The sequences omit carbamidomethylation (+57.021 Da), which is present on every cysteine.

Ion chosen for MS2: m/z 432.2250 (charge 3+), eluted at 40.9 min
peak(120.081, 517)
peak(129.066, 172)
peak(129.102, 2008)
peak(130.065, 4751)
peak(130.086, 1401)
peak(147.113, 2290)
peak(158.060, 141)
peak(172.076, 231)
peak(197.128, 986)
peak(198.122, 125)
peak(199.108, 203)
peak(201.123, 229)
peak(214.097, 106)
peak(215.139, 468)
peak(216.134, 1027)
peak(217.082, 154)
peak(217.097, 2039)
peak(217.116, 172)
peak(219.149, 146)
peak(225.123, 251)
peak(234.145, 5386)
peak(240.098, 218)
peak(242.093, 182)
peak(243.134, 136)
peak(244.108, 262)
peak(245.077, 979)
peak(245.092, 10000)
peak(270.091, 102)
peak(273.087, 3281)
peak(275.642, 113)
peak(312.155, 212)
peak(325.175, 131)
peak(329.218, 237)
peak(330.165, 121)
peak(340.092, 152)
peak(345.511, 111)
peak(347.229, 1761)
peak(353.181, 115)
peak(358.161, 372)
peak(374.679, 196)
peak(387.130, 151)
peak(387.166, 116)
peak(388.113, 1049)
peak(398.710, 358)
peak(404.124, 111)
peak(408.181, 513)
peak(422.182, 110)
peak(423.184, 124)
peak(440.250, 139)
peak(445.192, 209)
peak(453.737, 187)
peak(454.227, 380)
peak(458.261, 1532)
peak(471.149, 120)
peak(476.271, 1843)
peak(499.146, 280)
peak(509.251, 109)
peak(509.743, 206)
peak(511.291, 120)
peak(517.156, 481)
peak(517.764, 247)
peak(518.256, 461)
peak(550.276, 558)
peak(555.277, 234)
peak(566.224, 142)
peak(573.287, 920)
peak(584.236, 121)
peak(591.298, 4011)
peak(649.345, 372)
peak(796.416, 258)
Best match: ELQQFVSRCK, 90%
PTMs: only the fixed ones
Formula: C55H91N17O17S
Mass error: +2.5 ppm
Share of listed intensity explained: 18%
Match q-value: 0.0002
From protein: Conserved oligomeric Golgi complex subunit 5 (LOC113493798, A0A7E5VH32)
Stretches of unproven order: E1-L2, S7-C9
Peak identities: 147.113 -> y1 | 129.102 -> y1-H2O | 130.086 -> y1-NH3 | 550.276 -> y4 | 120.081 -> imm(F) | 215.139 -> a2 | 518.256 -> y8-NH3²⁺ | 454.227 -> y7-NH3²⁺ | 649.345 -> y5 | 398.710 -> y6²⁺ | 796.416 -> y6 | 225.123 -> b2-H2O | 517.764 -> y8-H2O²⁺ | 453.737 -> y7-H2O²⁺ | 243.134 -> b2 | 325.175 -> y5²⁺ | 353.181 -> b3-H2O | 275.642 -> y4²⁺

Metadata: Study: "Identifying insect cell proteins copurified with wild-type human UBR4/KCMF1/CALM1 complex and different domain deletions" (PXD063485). Sample source (organism): Trichoplusia ni. Conditions of this sample: strain: High Five cells; material: purified recombinant human UBR4/KCMF1/CALM1 complex with copurified insect proteins; extract: HisTrap affinity and size-exclusion purification. Enzyme: trypsin. Instrument: Orbitrap Exploris 480 (fragmentation by HCD).